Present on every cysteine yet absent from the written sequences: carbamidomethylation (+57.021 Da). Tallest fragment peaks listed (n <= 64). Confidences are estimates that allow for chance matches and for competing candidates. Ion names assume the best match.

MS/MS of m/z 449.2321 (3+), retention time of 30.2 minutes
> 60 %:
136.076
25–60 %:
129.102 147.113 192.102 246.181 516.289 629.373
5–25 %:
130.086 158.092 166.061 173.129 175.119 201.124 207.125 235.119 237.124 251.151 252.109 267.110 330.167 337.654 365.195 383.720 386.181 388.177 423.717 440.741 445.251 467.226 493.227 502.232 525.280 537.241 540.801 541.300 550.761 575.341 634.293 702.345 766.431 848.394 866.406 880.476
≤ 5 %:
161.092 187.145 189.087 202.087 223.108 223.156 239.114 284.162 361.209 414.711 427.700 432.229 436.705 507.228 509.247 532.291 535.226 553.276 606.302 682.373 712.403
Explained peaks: Imm-Y = 136.076, y1-NH3 = 158.092, internal TS-CO = 161.092, internal SL-CO = 173.129, y1 = 175.119, internal TS = 189.087, internal SL = 201.124, internal HL-CO = 223.156, a2 = 237.124, internal HL = 251.151, internal NH = 252.109, internal LNH = 365.195, y7++ = 383.720, y8-NH3++ = 432.229, y8++ = 440.741, y4 = 445.251, y5 = 516.289, y10-NH3++ = 532.291, y10++ = 540.801, y10++ 13C = 541.300, y6 = 629.373, y7 = 766.431, y8 = 880.476
Peptide candidates: {"YTSLNHLAQAAR at M+1": "moderate", "YTSLN[Deamidated]HLAQAAR": "very weak"}
Precursor neutral mass: 1344.674 Da (M+1 peak)

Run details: The sample was prepared from Homo sapiens. The proteins underwent trypsin digestion. Acquired with HCD fragmentation.